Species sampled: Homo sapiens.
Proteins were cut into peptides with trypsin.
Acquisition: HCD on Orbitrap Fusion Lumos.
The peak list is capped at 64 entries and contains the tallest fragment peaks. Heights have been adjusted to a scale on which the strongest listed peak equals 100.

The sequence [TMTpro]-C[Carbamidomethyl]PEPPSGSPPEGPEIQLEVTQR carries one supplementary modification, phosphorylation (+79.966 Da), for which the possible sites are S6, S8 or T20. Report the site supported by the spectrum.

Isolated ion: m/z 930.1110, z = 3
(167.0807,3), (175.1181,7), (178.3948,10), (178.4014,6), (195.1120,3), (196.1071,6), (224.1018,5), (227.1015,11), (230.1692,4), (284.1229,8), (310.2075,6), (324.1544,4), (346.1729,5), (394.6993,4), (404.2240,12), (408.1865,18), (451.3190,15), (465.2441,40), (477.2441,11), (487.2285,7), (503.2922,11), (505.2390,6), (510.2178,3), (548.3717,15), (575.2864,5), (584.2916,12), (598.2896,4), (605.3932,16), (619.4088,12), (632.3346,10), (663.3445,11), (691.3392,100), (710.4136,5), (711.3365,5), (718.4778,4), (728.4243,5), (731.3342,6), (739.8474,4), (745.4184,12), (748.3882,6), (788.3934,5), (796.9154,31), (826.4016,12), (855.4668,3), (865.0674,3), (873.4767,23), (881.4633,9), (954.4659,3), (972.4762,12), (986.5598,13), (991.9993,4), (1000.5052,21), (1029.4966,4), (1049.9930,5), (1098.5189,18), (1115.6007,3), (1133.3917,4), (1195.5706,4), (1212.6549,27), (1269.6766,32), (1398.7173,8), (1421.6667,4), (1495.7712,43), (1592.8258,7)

The position is S8, as in [TMTpro]-C[Carbamidomethyl]PEPPSGS[Phospho]PPEGPEIQLEVTQR. A modification at S8 accounts for b6 at 972.4762 and b7 at 1029.4966, whereas one at S6 does not. Placement on S8 fits y14++ at 796.9154, y11 at 1269.6766 and y13 at 1495.7712; placement on T20 does not.

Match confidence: 0.99
Fragment matches: 175.1181 -> y1 | 195.1120 -> internal-PP | 227.1015 -> internal-PE | 284.1229 -> internal-PEG | 324.1544 -> internal-PEP | 404.2240 -> y3 | 465.2441 -> b1 | 503.2922 -> y4 | 510.2178 -> internal-PEGPE | 632.3346 -> y5 | 663.3445 -> a3 | 691.3392 -> b3 | 745.4184 -> y6 | 748.3882 -> y13++ | 788.3934 -> b4 | 796.9154 -> y14++ | 855.4668 -> y7-H2O | 873.4767 -> y7 | 954.4659 -> b6-H2O | 972.4762 -> b6 | 986.5598 -> y8 | 1000.5052 -> y19-H3PO4++ | 1029.4966 -> b7 | 1098.5189 -> b8-H3PO4 | 1115.6007 -> y9 | 1195.5706 -> b9-H3PO4 | 1212.6549 -> y10 | 1269.6766 -> y11 | 1398.7173 -> y12 | 1421.6667 -> b11-H3PO4 | 1495.7712 -> y13 | 1592.8258 -> y14